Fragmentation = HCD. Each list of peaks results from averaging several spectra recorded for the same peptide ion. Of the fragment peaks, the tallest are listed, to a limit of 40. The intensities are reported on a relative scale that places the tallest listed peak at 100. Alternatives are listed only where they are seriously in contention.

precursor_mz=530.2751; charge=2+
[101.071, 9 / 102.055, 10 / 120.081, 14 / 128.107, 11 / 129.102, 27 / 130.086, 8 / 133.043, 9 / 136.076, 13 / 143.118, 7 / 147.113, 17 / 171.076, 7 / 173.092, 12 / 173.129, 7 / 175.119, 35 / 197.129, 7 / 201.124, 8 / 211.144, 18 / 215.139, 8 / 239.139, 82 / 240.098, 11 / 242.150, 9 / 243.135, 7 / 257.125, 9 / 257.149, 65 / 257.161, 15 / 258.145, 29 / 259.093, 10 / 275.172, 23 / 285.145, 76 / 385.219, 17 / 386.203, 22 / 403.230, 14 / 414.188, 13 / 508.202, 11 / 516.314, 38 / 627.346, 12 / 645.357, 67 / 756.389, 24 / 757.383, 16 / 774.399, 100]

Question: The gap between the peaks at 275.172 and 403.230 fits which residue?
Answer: Difference 128.058, in line with glutamine (Q) (residue mass 128.059).

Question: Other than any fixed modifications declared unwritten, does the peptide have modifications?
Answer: None.

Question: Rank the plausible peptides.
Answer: EREELQQK
Conf.: firm, 99%

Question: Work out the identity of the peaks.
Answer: 101.071: Q immonium, 102.055: a1+, 129.102: y1-H2O+, 130.086: y1-NH3+, 147.113: y1+, 215.139: EL-CO internal, 242.150: LQ internal, 243.135: EL internal, 257.125: QQ internal, 257.161: y2-H2O+, 258.145: y2-NH3+, 259.093: EE internal, 275.172: y2+, 385.219: y3-H2O+, 386.203: y3-NH3+, 403.230: y3+, 516.314: y4+, 627.346: y5-H2O+, 645.357: y5+, 756.389: y6-H2O+, 757.383: y6-H2O+ isotope, 774.399: y6+

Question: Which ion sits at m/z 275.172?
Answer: It is y2+ at m/z 275.172: the last 2 residues (QK), charge 1+.

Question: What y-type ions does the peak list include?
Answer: y1, y2, y3, y4, y5 and y6.

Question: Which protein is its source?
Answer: A-kinase anchor protein 13 (AKAP13, Q12802), residues 2636 to 2643.